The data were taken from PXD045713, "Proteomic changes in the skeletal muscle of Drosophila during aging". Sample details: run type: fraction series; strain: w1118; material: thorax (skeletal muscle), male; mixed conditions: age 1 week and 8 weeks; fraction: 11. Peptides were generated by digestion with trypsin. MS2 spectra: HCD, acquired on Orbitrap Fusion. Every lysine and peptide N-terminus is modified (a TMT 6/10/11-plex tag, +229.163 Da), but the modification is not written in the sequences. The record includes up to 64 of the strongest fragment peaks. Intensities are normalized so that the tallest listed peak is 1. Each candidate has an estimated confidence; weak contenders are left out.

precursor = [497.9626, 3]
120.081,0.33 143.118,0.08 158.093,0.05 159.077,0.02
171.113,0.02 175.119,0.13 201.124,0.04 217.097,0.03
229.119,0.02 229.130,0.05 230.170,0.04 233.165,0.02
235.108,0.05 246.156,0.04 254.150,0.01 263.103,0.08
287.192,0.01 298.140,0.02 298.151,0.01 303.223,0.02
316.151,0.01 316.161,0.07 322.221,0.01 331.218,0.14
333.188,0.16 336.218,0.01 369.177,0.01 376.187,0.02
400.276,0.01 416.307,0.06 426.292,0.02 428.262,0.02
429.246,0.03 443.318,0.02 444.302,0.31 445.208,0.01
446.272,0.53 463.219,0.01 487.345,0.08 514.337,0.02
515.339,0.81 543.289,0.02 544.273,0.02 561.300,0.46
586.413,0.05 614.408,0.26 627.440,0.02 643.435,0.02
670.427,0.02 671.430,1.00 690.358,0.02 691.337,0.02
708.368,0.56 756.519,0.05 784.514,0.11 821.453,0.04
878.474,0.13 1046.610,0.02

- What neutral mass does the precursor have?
  1490.866 Da, from (m/z − 1.00728) × 3.

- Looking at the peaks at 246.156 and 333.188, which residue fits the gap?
  Measured gap 87.032 versus residue mass 87.032: a match to serine (S).

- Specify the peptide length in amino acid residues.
  12 residues long.

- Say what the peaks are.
  175.119 y1 +R, 246.156 y2 +A, 333.188 y3 +S, 446.272 y4 +L, 561.300 y5 +D, 708.368 y6 +F, 821.453 y7 +I, 878.474 y8 +G, 331.218 b1 +T, 444.302 b2 +I, 515.339 b3 +A, 614.408 b4 +V, 671.430 b5 +G, 784.514 b6 +I, 1046.610 b8 +FD, 158.093 y1-NH3, 229.130 y2-NH3, 316.161 y3-NH3, 428.262 y4-H2O, 429.246 y4-NH3, 543.289 y5-H2O, 544.273 y5-NH3, 690.358 y6-H2O, 691.337 y6-NH3, 426.292 b2-H2O, 303.223 a1, 416.307 a2, 487.345 a3, 586.413 a4, 643.435 a5, 756.519 a6, 143.118 int(AV-CO), 159.077 int(SA), 171.113 int(AV), 201.124 int(LS), 229.119 int(DL), 235.108 int(FD-CO), 263.103 int(FD), 298.140 int(DLS-H2O), 316.151 int(DLS), 376.187 int(IFD), 463.219 int(FDLS), 120.081 immonium F, 230.170 tag ion

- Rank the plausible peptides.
  TIAVGIFDLSAR, secure